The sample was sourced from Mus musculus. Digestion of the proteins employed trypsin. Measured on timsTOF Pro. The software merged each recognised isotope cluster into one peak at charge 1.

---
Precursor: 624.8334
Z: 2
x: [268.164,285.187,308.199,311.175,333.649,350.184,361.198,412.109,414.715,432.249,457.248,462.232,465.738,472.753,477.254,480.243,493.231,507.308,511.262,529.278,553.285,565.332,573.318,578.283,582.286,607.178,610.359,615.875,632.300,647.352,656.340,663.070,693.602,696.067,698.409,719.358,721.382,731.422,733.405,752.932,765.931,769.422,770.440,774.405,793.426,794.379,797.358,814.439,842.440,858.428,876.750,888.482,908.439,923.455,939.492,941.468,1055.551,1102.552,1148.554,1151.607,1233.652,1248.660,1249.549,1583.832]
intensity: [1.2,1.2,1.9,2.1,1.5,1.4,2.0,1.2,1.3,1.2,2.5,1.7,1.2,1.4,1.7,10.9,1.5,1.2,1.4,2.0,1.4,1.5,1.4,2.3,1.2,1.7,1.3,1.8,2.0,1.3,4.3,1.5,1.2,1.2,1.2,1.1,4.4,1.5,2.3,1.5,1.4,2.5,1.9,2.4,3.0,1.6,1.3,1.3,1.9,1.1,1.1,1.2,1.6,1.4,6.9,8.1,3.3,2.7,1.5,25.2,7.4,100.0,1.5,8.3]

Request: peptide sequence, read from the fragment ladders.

A precursor at m/z 624.8334 with charge 2+ means a neutral mass of 1247.652 Da.

y series, reading in from the C-terminus, initial value water plus a proton (19.018):
y(n) 457.248: +438.230 = a gap, not read here
y(n) 656.340: +199.092 = a gap (could be A + Q, in either order)
y(n) 769.422: +113.082 = L/I
y(n) 941.468: +172.046 = a gap (could be D + G, in either order)
y(n) 1151.607: +210.139 = a gap (could be L/I + P, in either order)
Interval from the last y ion to the full peptide (MH+): 97.05 = P

b series from the N-terminal end, starting value H+ (1.007):
b(n) 308.199: +307.192 = a gap, not read here
b(n) 480.243: +172.044 = a gap (could be D + G, in either order)
b(n) 721.382: +241.139 = a gap (could be L/I + Q, in either order)
b(n) 939.492: +218.110 = a gap (could be A + F, in either order)
b(n) 1102.552: +163.060 = Y
Last b ion to MH+ minus water: 128.10 = K

Joining the ladders at b 721.382 and y 656.340: 128.06 = Q
Joining the ladders at b 721.382 and y 457.248: 71.04 = A
Joining the ladders at b 939.492 and y 457.248: 147.07 = F

These steps get as far as P[210.139][172.044]LQAFYK, leaving the gaps open. Any L could be I.

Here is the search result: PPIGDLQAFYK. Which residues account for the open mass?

Gap 210.139 -> PI (210.137)
Gap 172.044 -> GD (172.048)
The whole peptide comes to 1247.655 Da, against 1247.652 measured.

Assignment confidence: 0.99
Fragment matches: 1248.660 prec, 1151.607 y10, 480.243 b5, 941.468 y8, 939.492 b9, 721.382 b7, 656.340 y5, 1102.552 b10, 769.422 y6, 457.248 y3, 774.405 b8-H2O, 308.199 b3, 462.232 b5-H2O, 923.455 y8-H2O, 268.164 int. PIG